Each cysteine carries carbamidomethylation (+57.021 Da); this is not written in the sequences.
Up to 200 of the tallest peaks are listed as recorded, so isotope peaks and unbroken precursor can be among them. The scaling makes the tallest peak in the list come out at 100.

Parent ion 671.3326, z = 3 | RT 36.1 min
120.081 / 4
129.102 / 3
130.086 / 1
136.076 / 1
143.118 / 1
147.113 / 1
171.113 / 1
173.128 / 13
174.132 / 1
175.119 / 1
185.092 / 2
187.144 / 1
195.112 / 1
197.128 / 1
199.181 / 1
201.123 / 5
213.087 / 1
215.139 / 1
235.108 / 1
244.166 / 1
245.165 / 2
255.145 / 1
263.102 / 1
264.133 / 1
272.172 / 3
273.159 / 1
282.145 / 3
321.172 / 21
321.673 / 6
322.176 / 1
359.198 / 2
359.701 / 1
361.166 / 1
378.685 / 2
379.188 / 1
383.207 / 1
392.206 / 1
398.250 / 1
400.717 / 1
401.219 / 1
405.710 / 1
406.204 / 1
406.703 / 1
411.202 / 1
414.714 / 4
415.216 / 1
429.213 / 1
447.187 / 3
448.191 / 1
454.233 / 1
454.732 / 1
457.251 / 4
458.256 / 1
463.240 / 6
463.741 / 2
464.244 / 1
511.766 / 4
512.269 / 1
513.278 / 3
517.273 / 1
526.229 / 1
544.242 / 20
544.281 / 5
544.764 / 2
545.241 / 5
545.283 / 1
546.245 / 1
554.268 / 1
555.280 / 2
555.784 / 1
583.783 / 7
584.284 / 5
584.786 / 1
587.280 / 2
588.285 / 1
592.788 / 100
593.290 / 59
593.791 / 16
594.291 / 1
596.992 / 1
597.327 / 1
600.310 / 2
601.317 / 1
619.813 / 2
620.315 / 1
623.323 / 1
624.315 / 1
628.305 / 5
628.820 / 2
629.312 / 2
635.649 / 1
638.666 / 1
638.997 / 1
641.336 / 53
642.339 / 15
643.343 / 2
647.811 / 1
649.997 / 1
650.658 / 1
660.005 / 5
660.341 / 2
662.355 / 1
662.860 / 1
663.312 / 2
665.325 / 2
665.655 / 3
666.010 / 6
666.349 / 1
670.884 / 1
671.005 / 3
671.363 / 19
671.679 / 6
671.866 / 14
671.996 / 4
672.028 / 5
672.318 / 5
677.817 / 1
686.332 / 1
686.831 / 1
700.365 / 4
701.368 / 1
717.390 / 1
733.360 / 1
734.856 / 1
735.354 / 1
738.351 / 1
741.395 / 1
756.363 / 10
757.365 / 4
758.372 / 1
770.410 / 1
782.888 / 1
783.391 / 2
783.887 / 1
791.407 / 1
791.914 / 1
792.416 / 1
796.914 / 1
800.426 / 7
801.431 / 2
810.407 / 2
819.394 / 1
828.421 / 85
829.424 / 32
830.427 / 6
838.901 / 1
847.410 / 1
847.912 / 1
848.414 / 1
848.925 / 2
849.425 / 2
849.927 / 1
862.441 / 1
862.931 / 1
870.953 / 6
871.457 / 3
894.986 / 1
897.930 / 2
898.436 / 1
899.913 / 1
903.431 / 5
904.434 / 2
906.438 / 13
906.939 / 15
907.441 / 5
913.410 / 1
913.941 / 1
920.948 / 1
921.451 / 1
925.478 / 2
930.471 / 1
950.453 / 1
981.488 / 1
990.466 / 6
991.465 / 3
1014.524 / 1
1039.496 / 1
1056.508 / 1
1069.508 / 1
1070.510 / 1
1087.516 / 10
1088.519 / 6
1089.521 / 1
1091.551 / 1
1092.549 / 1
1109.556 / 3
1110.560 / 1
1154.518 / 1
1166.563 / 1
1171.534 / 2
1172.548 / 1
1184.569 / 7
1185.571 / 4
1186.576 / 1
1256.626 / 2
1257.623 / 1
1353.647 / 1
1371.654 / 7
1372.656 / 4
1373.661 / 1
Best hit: SLDDRLQPPSFDPSGQPR
Match probability: 0.99
PTMs: none | Chemical formula: C86H134N26O30 | Calculated monoisotopic mass: 2010.9759 Da | Precursor mass error: +0.0 ppm | Bond coverage: 15 of 17 | Measured neutral mass: 2010.976 Da | Residues whose order the peaks leave open: S1-L2, G15-Q16
Assignments: imm(F) at 120.081 | a2+ at 173.128 | a2+ iso1 at 174.132 | y1+ at 175.119 | int. PS at 185.092 | int. PP at 195.112 | b2+ at 201.123 | int. DP at 213.087 | int. SF at 235.108 | y2-NH3+ at 255.145 | int. FD at 263.102 | y5-NH3++ at 264.133 | y2+ at 272.172 | int. PPS at 282.145 | y6++ at 321.172 | y6++ iso1 at 321.673 | y6++ iso2 at 322.176 | y7++ at 378.685 | y7++ iso1 at 379.188 | y3-NH3+ at 383.207 | int. RLQ at 398.250 | b7-H2O++ at 405.710 | b7-NH3++ at 406.204 | b7-NH3++ iso1 at 406.703 | b7++ at 414.714 | b7++ iso1 at 415.216 | int. PPSF at 429.213 | int. PSFD at 447.187 | int. PSFD iso1 at 448.191 | b8-H2O++ at 454.233 | b8-H2O++ iso1 at 454.732 | y4+ at 457.251 | y4+ iso1 at 458.256 | b8++ at 463.240 | b8++ iso1 at 463.741 | b8++ iso2 at 464.244 | b9++ at 511.766 | b9++ iso1 at 512.269 | int. DRLQ at 513.278 | int. PPSFD at 544.242 | y5+ at 544.281 | int. PPSFD iso1 at 545.241 | y5+ iso1 at 545.283 | int. PPSFD iso2 at 546.245 | b10++ at 555.280 | b10++ iso1 at 555.784 | y11-H2O++ at 583.783 | y11-H2O++ iso1 at 584.284 | y11-H2O++ iso2 at 584.786 | b5+ at 587.280 | b5+ iso1 at 588.285 | y11++ at 592.788 | y11++ iso1 at 593.290 | y11++ iso2 at 593.791 | y11++ iso3 at 594.291 | b11-H2O++ at 619.813 | b11-H2O++ iso1 at 620.315 | y6-H2O+ at 623.323 | y6-NH3+ at 624.315 | b11++ at 628.820 | y6+ at 641.336 | y6+ iso1 at 642.339 | y6+ iso2 at 643.343 | y12-H2O++ at 647.811 | prec-H2O+++ at 665.325 | prec-NH3+++ at 665.655 | b12-NH3++ at 677.817 | b12++ at 686.332 | b12++ iso1 at 686.831 | b6+ at 700.365 | b6+ iso1 at 701.368 | b13++ at 734.856 | b13++ iso1 at 735.354 | y7-H2O+ at 738.351 | y7+ at 756.363 | y7+ iso1 at 757.365 | y7+ iso2 at 758.372 | y14++ at 791.407 | y14++ iso1 at 791.914 | y14++ iso2 at 792.416 | a7+ at 800.426 | a7+ iso1 at 801.431 | b7-H2O+ at 810.407 | b7+ at 828.421 | b7+ iso1 at 829.424 | b7+ iso2 at 830.427 | y15++ at 848.925 | y15++ iso1 at 849.425 | y15++ iso2 at 849.927 | y16-NH3++ at 897.930 | y16-NH3++ iso1 at 898.436 | y8+ at 903.431 | y8+ iso1 at 904.434 | y16++ at 906.438 | y16++ iso1 at 906.939 | y16++ iso2 at 907.441 | b8+ at 925.478 | y9+ at 990.466 | y9+ iso1 at 991.465 | y10-H2O+ at 1069.508 | y10-H2O+ iso1 at 1070.510 | y10+ at 1087.516 | y10+ iso1 at 1088.519 | y10+ iso2 at 1089.521 | b10-H2O+ at 1091.551 | b10-H2O+ iso1 at 1092.549 | b10+ at 1109.556 | b10+ iso1 at 1110.560 | y11-H2O+ at 1166.563 | y11+ at 1184.569 | y11+ iso1 at 1185.571 | y11+ iso2 at 1186.576 | b11+ at 1256.626 | b11+ iso1 at 1257.623 | b12-H2O+ at 1353.647 | b12+ at 1371.654 | b12+ iso1 at 1372.656 | b12+ iso2 at 1373.661

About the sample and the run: Recorded for this sample: run type: standard. The technique used to fragment the peptides was HCD. The sample consists of synthetic peptides.